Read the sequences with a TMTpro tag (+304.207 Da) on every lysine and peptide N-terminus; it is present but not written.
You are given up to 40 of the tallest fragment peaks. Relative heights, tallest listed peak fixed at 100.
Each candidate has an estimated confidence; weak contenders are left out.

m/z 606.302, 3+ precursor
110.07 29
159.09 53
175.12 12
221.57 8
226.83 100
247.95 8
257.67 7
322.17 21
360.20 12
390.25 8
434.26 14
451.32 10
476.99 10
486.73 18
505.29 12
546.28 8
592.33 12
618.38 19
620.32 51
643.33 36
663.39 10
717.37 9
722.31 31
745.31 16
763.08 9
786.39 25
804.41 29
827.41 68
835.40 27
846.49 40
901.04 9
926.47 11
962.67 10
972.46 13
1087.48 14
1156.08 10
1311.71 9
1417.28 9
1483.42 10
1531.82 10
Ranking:
#1 EGEPSWPSPWGAGR (prob. 99%)
Modifications: only the fixed ones; Explained intensity: 43%; Bond coverage: 9 of 13; Stretches of unproven order: G2-E3, P7-S8, G11-G13
Ion assignments:
110.07 29 none
159.09 53 W immonium
175.12 12 y(1)
221.57 8 none
226.83 100 none
247.95 8 none
257.67 7 none
322.17 21 y(6)^2+
360.20 12 y(4)
390.25 8 none
434.26 14 b(1)
451.32 10 none
476.99 10 none
486.73 18 none
505.29 12 none
546.28 8 y(5)
592.33 12 a(3)
618.38 19 none
620.32 51 b(3)
643.33 36 y(6)
663.39 10 none
717.37 9 b(4)
722.31 31 none
745.31 16 none
763.08 9 none
786.39 25 b(5)-H2O
804.41 29 b(5)
827.41 68 y(8)
835.40 27 none
846.49 40 none
901.04 9 none
926.47 11 none
962.67 10 none
972.46 13 none
1087.48 14 none
1156.08 10 none
1311.71 9 none
1417.28 9 none
1483.42 10 none
1531.82 10 none

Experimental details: Peptides were produced with trypsin as the protease. Measurements were performed with Orbitrap Fusion Lumos as the instrument.